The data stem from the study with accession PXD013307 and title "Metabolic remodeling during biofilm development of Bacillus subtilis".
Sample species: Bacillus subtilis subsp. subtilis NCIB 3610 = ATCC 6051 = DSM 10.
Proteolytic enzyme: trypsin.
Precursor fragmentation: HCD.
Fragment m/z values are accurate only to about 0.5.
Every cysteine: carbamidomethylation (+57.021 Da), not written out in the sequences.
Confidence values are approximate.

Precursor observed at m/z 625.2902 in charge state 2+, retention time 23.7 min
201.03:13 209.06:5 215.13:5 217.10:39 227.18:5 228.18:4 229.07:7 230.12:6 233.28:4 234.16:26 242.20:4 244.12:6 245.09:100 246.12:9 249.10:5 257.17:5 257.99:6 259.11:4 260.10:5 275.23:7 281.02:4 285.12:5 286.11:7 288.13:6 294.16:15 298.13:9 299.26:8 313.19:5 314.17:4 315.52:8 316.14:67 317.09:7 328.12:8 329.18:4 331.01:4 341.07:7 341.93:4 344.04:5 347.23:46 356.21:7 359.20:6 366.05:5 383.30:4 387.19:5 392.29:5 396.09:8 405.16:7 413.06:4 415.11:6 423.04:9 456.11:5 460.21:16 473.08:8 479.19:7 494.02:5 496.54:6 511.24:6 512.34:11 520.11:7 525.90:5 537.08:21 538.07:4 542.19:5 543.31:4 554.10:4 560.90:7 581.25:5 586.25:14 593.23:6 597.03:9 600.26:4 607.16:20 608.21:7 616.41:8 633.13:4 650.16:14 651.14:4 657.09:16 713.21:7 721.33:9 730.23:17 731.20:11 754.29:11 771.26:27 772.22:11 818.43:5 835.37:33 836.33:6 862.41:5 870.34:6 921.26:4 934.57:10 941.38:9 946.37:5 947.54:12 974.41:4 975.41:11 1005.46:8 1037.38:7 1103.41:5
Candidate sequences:
1. DEAVNALNEM(ox)K (99%)
Chemical formula: C50H84N14O21S
Monoisotopic mass: 1248.5656 Da
Error: +0.2 ppm
Share of listed intensity explained: 39%
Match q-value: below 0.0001
From protein: Aldo-keto reductase IolS (iolS, P46336)
Position in protein: 134-144
Organism: Bacillus subtilis
Precursor neutral mass: 1248.566 Da
Peak labels:
y2	294.16
y3	423.04
y4	537.08
y5	650.16
y6	721.33
y7	835.37
y8	934.57
y9	1005.46
b2	245.09
b3	316.14
b4	415.11
b6	600.26
b10	1103.41
y3-H2O	405.16
b3-H2O	298.13
b5-H2O	511.24
a2	217.10
a3	288.13
a4	387.19
p-H2O++	616.41
y4 iso1	538.07
y5 iso1	651.14
y7 iso1	836.33